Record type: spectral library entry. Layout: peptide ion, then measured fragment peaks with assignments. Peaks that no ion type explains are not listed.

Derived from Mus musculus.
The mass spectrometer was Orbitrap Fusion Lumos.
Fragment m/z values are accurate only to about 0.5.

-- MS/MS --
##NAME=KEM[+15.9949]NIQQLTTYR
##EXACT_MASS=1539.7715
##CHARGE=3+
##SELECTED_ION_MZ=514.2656
# m/z,relative abundance [%],label
136.1,66,imm(Y)
175.1,42,y1
258.1,17,b2
338.0,21,y2
391.1,10,y6(2+)
405.1,12,b3
439.1,28,y3
519.2,31,b4
520.2,11,b4 iso1
540.3,100,y4
541.3,21,y4 iso1
632.2,16,b5
653.3,43,y5
654.3,19,y5 iso1
781.3,42,y6
782.4,16,y6 iso1
Probability: 99%

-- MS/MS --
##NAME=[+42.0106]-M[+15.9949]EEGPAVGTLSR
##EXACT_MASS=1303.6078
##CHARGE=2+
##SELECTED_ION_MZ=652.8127
# m/z,relative abundance [%],label
157.1,25,y1-18
175.1,53,y1
190.0,100,b1
244.1,24,y2-18
245.1,87,y2-17
262.1,25,y2
319.1,14,b2
358.2,18,y3-17
375.2,21,y3
476.2,14,y4
505.2,17,b4
533.3,93,y5
534.2,30,y5 iso1
602.3,16,b5
632.4,35,y6
703.3,14,y7
800.4,78,y8
801.3,19,y8 iso1
857.4,81,y9
858.3,31,y9 iso1
912.4,36,b9-18
913.4,18,b9-18 iso1
986.4,28,y10
1115.5,28,y11
1116.4,23,y11 iso1
Probability: 99%

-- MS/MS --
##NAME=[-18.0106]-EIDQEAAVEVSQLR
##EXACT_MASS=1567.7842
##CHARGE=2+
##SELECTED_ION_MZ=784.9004
# m/z,relative abundance [%],label
175.1,59,y1
197.1,39,a2
225.2,28,b2
288.1,26,y2
340.1,60,b3
399.2,22,y3-17
416.2,19,y3
450.2,13,b4-18
468.1,57,b4
469.1,20,b4 iso1
503.2,55,y4
504.3,20,y4 iso1
569.2,14,a5
579.1,15,b5-18
580.2,25,b5-17
581.2,12,b5-17 iso1
597.1,86,b5
598.1,33,b5 iso1
602.3,69,y5
603.3,17,y5 iso1
668.2,41,b6
669.2,17,b6 iso1
713.3,13,y6-18
731.3,100,y6
732.4,48,y6 iso1
813.4,13,y7-17
830.3,88,y7
831.3,57,y7 iso1
901.4,95,y8
972.4,88,y9
973.4,43,y9 iso1
1101.5,26,y10
Probability: 99%

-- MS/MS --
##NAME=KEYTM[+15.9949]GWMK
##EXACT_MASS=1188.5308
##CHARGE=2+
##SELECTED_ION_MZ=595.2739
# m/z,relative abundance [%],label
129.1,100,y1-18
136.1,23,imm(Y)
147.1,24,y1
159.0,10,imm(W)
230.2,12,a2
240.1,17,b2-18
258.1,9,b2
278.1,7,y2
403.1,13,b3-18
521.3,7,y4
522.3,8,b4
668.2,7,y5
726.3,7,b6
Probability: 85%
Lower-ranked matches: KEYTMGWM[+15.9949]K (confidence 10%)